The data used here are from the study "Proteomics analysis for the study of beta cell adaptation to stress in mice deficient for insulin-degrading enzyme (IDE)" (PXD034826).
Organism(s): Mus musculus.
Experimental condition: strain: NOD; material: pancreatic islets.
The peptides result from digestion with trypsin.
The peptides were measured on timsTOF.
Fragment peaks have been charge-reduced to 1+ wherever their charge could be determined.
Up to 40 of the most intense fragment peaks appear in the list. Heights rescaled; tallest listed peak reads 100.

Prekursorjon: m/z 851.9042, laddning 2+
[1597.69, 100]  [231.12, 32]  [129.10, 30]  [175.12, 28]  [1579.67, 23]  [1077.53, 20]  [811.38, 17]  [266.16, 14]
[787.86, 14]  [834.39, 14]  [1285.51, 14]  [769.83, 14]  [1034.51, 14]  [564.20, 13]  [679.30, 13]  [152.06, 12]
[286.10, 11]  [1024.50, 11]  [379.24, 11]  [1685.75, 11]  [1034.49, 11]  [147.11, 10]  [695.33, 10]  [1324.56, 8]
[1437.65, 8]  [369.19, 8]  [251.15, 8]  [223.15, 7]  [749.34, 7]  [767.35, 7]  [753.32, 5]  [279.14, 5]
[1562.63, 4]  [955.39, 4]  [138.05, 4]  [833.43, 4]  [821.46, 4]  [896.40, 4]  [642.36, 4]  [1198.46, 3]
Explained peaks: 266.16 (b2), 379.24 (b3), 679.30 (y6), 787.86 (y14 2+), 896.40 (b8), 1024.50 (b9), 1324.56 (y12), 1437.65 (y13)
Rank 1: KHIEDSGEKPNTFSN
Probability: 90%
Elemental formula: C72H111N21O27
Calculated mass: 1701.7958 Da
Cleavages seen: 5 of 14
Neutral mass: 1701.794 Da
Termini: one end was not made by the enzyme